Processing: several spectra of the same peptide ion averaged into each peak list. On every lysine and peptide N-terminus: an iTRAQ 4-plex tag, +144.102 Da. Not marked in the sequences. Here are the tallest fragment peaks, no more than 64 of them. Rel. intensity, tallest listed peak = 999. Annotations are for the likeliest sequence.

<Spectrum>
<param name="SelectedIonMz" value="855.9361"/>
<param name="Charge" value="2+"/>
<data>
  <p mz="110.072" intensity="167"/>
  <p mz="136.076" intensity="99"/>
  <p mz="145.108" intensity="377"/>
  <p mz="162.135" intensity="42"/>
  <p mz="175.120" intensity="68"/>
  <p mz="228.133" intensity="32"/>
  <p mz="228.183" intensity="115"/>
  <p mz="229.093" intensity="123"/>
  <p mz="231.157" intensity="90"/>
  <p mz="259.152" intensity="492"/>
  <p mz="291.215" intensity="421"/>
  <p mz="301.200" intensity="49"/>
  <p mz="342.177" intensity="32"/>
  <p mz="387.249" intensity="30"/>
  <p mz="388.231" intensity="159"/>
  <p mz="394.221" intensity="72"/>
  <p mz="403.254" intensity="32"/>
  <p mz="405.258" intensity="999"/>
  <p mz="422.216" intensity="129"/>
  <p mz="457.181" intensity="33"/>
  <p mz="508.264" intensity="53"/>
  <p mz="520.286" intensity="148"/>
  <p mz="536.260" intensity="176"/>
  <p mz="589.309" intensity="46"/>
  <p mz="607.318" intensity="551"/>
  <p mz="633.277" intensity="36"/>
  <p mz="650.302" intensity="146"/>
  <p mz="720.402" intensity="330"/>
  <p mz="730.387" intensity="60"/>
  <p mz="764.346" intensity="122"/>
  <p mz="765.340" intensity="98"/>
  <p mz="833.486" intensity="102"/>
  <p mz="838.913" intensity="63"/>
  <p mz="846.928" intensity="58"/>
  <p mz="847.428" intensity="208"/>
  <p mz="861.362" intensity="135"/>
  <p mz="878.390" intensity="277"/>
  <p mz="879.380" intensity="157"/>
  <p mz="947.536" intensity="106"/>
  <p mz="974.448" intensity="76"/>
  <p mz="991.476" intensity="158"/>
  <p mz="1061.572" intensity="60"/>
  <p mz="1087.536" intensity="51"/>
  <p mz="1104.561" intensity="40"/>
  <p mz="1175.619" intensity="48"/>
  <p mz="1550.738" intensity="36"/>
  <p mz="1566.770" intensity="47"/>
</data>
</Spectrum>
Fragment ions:
y1 +K 291.215
y2 +N 405.258
y3 +D 520.286
y4 +S 607.318
y5 +I 720.402
y6 +I 833.486
y7 +N 947.536
y8 +N 1061.572
y9 +N 1175.619
b1 +N 259.152
b2 +Y 422.216
b3 +N 536.260
b4 +N 650.302
b5 +N 764.346
b6 +N 878.390
b7 +I 991.476
b8 +I 1104.561
y2-H2O 387.249
y2-NH3 388.231
y4-H2O 589.309
b4-NH3 633.277
b6-NH3 861.362
b7-NH3 974.448
b8-NH3 1087.536
a1 231.157
a2 394.221
a3 508.264
precursor-H2O++ 846.928
precursor-NH3++ 847.428
internal NI 228.133
internal NN 229.093
internal NNI 342.177
internal NNNN 457.181
immonium Y 136.076
intact tag 145.108
b5 M+1 765.340
b6 M+1 879.380
Shortlist:
  NYNNNNIISDNK - very high, 99%
Mods: only the fixed ones; Chemical formula: C66[13C]6H115N21[15N]2O25; Calculated monoisotopic mass: 1709.8576 Da; Share of listed intensity explained: 90%; Bond coverage: 11 of 11

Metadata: Taxonomy: Plasmodium falciparum. Fragmented by HCD.